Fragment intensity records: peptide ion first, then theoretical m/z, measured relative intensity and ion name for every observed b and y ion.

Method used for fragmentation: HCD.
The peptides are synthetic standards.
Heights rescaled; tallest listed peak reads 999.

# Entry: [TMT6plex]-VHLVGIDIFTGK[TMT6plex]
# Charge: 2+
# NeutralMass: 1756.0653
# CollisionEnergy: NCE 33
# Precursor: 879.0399
329.239,"909" <b1>
376.276,"210" <y1>
433.297,"310" <y2>
466.298,"909" <b2>
482.295,"30" <b7^2>
534.345,"330" <y3>
579.382,"999" <b3>
678.450,"819" <b4>
681.413,"370" <y4>
714.924,"440" <y11^2>
735.471,"250" <b5>
794.497,"490" <y5>
848.556,"270" <b6>
909.524,"450" <y6>
963.582,"400" <b7>
1022.608,"110" <y7>
1076.667,"120" <b8>
1079.630,"839" <y8>
1178.698,"599" <y9>
1223.735,"70" <b9>
1291.782,"280" <y10>
1324.783,"30" <b10>
1381.804,"20" <b11>
1428.841,"320" <y11>

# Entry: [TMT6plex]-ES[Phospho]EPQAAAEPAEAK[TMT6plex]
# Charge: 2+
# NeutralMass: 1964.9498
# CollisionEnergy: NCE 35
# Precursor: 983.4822
359.213,"380" <b1>
376.276,"350" <y1>
447.313,"400" <y2>
526.211,"80" <b2>
576.355,"140" <y3>
647.393,"50" <y4>
655.254,"100" <b3>
656.359,"30" <y11^2>
744.445,"999" <y5>
873.488,"200" <y6>
880.365,"50" <b5>
944.525,"230" <y7>
951.402,"50" <b6>
1015.562,"170" <y8>
1086.599,"140" <y9>
1093.476,"40" <b8>
1214.658,"20" <y10>
1222.519,"60" <b9>
1311.711,"310" <y11>
1440.753,"30" <y12>

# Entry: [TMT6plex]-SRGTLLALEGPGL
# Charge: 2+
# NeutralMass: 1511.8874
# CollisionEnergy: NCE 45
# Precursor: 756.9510
132.102,"62" <y1>
189.123,"156" <y2>
286.176,"999" <y3>
317.202,"156" <b1>
343.198,"187" <y4>
429.274,"749" <b6^2>
464.793,"780" <b7^2>
473.303,"125" <b2>
521.335,"187" <b8^2>
585.856,"156" <b9^2>
631.372,"125" <b4>
744.457,"250" <b5>
857.541,"468" <b6>
928.578,"500" <b7>
1041.662,"125" <b8>
1170.704,"219" <b9>
1227.726,"125" <b10>

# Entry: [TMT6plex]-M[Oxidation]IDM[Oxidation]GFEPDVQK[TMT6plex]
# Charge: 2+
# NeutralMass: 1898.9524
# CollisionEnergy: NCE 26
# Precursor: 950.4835
376.276,"400" <y1>
377.206,"266" <b1>
490.290,"200" <b2>
504.334,"333" <y2>
603.403,"999" <y3>
605.317,"666" <b3>
815.482,"999" <y5>
944.525,"266" <y6>
956.442,"133" <b6>
1085.484,"266" <b7>
1148.615,"200" <y8>
1295.650,"400" <y9>
1297.564,"266" <b9>
1410.677,"133" <y10>
1523.761,"67" <y11>

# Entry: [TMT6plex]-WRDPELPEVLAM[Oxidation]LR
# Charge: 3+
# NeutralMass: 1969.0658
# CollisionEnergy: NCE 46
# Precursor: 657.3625
175.119,"898" <y1>
286.679,"370" <b2^2>
288.203,"258" <y2>
344.192,"988" <b3^2>
392.719,"79" <b4^2>
416.250,"258" <b1>
435.238,"45" <y3>
457.240,"651" <b5^2>
513.782,"258" <b6^2>
562.309,"202" <b7^2>
572.351,"112" <b2>
619.360,"56" <y5>
626.830,"999" <b8^2>
676.364,"303" <b9^2>
687.378,"303" <b3>
718.428,"34" <y6>
732.906,"79" <b10^2>
768.425,"34" <b11^2>
847.471,"34" <y7>
913.473,"348" <b5>
944.523,"22" <y8>
1026.557,"146" <b6>
1252.652,"180" <b8>
1351.721,"34" <b9>

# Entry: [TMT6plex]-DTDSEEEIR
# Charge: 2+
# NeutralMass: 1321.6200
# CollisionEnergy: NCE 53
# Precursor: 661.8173
175.119,"999" <y1>
288.203,"639" <y2>
345.197,"360" <b1>
417.246,"90" <y3>
446.245,"110" <b2>
546.288,"60" <y4>
561.272,"649" <b3>
648.304,"210" <b4>
675.331,"10" <y5>
762.363,"100" <y6>
777.346,"190" <b5>
877.390,"10" <y7>
906.389,"50" <b6>
978.437,"20" <y8>

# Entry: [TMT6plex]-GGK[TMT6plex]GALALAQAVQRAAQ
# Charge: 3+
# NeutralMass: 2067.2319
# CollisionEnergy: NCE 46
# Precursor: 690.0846
147.076,"140" <y1>
218.114,"60" <y2>
287.192,"70" <b1>
289.151,"20" <y3>
344.213,"40" <b2>
351.239,"20" <b3^2>
379.750,"130" <b4^2>
415.268,"619" <b5^2>
445.252,"110" <y4>
471.810,"739" <b6^2>
507.329,"999" <b7^2>
563.871,"500" <b8^2>
573.310,"70" <y5>
599.390,"400" <b9^2>
663.419,"280" <b10^2>
672.379,"180" <y6>
698.937,"110" <b11^2>
701.471,"20" <b3>
743.416,"180" <y7>
758.492,"70" <b4>
812.501,"40" <b13^2>
829.530,"110" <b5>
871.474,"110" <y8>
1013.651,"70" <b7>
1055.596,"80" <y10>
1126.633,"80" <y11>
1197.772,"30" <b9>
1239.717,"60" <y12>
1310.754,"20" <y13>
1367.775,"40" <y14>

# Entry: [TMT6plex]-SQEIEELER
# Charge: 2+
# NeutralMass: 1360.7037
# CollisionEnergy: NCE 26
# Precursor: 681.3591
175.119,"999" <y1>
304.162,"50" <y2>
317.202,"210" <b1>
417.246,"440" <y3>
445.261,"100" <b2>
546.288,"440" <y4>
574.303,"390" <b3>
675.331,"70" <y5>
687.387,"290" <b4>
788.415,"270" <y6>
816.430,"589" <b5>
917.457,"140" <y7>
945.473,"729" <b6>
1045.516,"150" <y8>
1058.557,"270" <b7>
1187.599,"639" <b8>

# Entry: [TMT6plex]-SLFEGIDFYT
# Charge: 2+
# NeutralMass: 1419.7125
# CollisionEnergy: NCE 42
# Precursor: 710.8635
120.066,"30" <y1>
283.129,"60" <y2>
317.202,"220" <b1>
430.286,"360" <b2>
577.355,"420" <b3>
706.397,"450" <b4>
763.419,"819" <b5>
876.503,"110" <b6>
991.530,"999" <b7>

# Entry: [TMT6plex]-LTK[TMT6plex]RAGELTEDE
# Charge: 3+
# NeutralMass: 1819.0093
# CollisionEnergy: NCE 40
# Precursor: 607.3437
148.060,"999" <y1>
263.087,"891" <y2>
343.254,"216" <b1>
392.130,"27" <y3>
401.284,"81" <b3^2>
444.302,"54" <b2>
479.334,"108" <b4^2>
493.178,"27" <y4>
514.853,"27" <b5^2>
543.363,"54" <b6^2>
607.885,"783" <b7^2>
664.427,"216" <b8^2>
714.951,"243" <b9^2>
739.388,"27" <y11^2>
779.472,"243" <b10^2>
836.985,"270" <b11^2>

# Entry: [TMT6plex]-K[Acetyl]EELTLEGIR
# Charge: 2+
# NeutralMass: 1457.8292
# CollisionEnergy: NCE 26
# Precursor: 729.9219
175.119,"549" <y1>
345.224,"999" <y3>
400.276,"490" <b1>
436.750,"40" <b5^2>
474.267,"60" <y4>
529.318,"250" <b2>
586.324,"70" <b8^2>
587.351,"100" <y5>
658.361,"300" <b3>
688.399,"140" <y6>
771.445,"240" <b4>
801.483,"180" <y7>
872.493,"240" <b5>
930.525,"170" <y8>
985.577,"150" <b6>
1059.568,"290" <y9>
1114.619,"390" <b7>
1171.641,"240" <b8>
1284.725,"140" <b9>

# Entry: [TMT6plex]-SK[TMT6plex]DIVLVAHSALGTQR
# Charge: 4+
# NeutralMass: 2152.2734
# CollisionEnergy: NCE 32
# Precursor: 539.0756
175.119,"80" <y1>
395.247,"160" <b3^2>
404.225,"20" <y3>
435.233,"190" <y8^2>
451.789,"90" <b4^2>
461.247,"250" <y4>
470.752,"40" <y9^2>
474.634,"200" <b9^3>
501.323,"330" <b5^2>
503.645,"310" <b10^3>
520.286,"30" <y10^2>
527.324,"130" <b11^3>
557.865,"669" <b6^2>
565.019,"70" <b12^3>
574.331,"260" <y5>
576.828,"10" <y11^2>
584.026,"10" <b13^3>
607.400,"649" <b7^2>
626.362,"10" <y12^2>
642.918,"999" <b8^2>
645.368,"340" <y6>
660.395,"40" <b15^3>
682.904,"20" <y13^2>
732.400,"649" <y7>
869.459,"100" <y8>
940.496,"50" <y9>

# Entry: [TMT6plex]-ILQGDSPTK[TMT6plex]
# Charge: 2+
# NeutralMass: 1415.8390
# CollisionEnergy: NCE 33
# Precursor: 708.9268
343.254,"679" <b1>
376.276,"220" <y1>
456.338,"390" <b2>
477.323,"40" <y2>
574.376,"320" <y3>
584.397,"280" <b3>
641.418,"80" <b4>
661.408,"999" <y4>
756.445,"769" <b5>
776.435,"80" <y5>
833.457,"350" <y6>
843.477,"190" <b6>
961.515,"230" <y7>
1041.578,"50" <b8>
1074.599,"380" <y8>

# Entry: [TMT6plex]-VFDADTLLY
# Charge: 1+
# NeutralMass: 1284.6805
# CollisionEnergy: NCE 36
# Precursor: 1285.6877
329.239,"390" <b1>
476.307,"150" <b2>
591.334,"829" <b3>
662.371,"130" <b4>
777.398,"999" <b5>
878.446,"400" <b6>
991.530,"120" <b7>
1104.614,"30" <b8>